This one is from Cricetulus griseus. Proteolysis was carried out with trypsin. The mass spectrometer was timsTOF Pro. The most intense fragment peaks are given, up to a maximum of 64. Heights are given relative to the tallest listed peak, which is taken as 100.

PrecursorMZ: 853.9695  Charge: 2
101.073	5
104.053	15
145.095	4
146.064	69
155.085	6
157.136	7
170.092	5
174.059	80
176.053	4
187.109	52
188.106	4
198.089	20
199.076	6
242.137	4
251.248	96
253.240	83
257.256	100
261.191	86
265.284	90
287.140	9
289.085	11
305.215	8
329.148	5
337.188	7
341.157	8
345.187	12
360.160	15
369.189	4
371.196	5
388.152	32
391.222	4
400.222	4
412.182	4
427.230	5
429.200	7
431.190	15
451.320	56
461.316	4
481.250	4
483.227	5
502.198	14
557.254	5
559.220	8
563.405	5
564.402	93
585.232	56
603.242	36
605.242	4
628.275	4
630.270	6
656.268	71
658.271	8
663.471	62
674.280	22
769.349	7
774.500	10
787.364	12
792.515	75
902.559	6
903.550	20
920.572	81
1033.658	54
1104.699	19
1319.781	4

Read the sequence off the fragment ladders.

The precursor at m/z 853.9695, charge 2+, has a neutral mass of 1705.924 Da.

y series, reading in from the C-terminus, initial value water plus a proton (19.018):
y1 451.320: +432.302 = K(+304.21)
y2 564.402: +113.082 = L/I
y3 663.471: +99.069 = V
y4 792.515: +129.044 = E
y5 920.572: +128.057 = Q
y6 1033.658: +113.086 = L/I
y7 1104.699: +71.041 = A
y9 1319.781: +215.082 = possibly N + T, or Q + S
Delta mass, final y ion to intact peptide (MH+): 387.15 = a gap (residues unknown)

Here is the b series, read from the N-terminus and starting from a proton (1.007):
b1 174.059: +173.052 = M with the terminal +42.01
b2 289.085: +115.026 = D
b3 388.152: +99.067 = V
b4 502.198: +114.046 = N
b5 603.242: +101.044 = T
b6 674.280: +71.038 = A
b7 787.364: +113.084 = L/I

matched_peptide = (ac)-MDVNTALQEVLK(tmtpro); calculated_mass = 1705.925 Da. The ladders do not distinguish L from I.

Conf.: 0.99
Peak annotations:
- 451.320: y1 +K(tmtpro)
- 564.402: y2 +L
- 663.471: y3 +V
- 792.515: y4 +E
- 920.572: y5 +Q
- 1033.658: y6 +L
- 1104.699: y7 +A
- 1319.781: y9 +NT
- 174.059: b1 +(ac)-M
- 289.085: b2 +D
- 388.152: b3 +V
- 502.198: b4 +N
- 603.242: b5 +T
- 674.280: b6 +A
- 787.364: b7 +L
- 774.500: y4-H2O
- 902.559: y5-H2O
- 903.550: y5-NH3
- 585.232: b5-H2O
- 656.268: b6-H2O
- 769.349: b7-H2O
- 146.064: a1
- 360.160: a3
- 104.053: imm M
- 305.215: whole tag